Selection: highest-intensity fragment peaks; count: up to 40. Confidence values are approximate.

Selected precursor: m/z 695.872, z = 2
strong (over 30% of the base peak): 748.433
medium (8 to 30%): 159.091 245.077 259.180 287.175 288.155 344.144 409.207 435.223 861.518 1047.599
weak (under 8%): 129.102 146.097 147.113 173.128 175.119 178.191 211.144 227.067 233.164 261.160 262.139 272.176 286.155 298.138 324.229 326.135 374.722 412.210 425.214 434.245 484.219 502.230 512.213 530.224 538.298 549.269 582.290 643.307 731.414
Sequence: EDVWLPLISYR - almost certain, 99%
Mods: none
Calculated monoisotopic mass: 1389.7293 Da
Share of listed intensity explained: 61%
Bond coverage: 7 of 10
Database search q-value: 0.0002
Identified fragments: 159.09 is Imm-W, 175.12 is y1, 211.14 is int LP, 227.07 is b2-H2O, 245.08 is b2, 286.16 is int VW, 324.23 is int LPL, 326.14 is b3-H2O, 344.14 is b3, 374.72 is y6 2+, 425.21 is y3, 502.23 is a4, 512.21 is b4-H2O, 530.22 is b4, 538.30 is y4, 643.31 is b5, 731.41 is y6-NH3, 748.43 is y6, 861.52 is y7, 1047.60 is y8

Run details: Cleaved with trypsin. Which instrument? Orbitrap Fusion Lumos.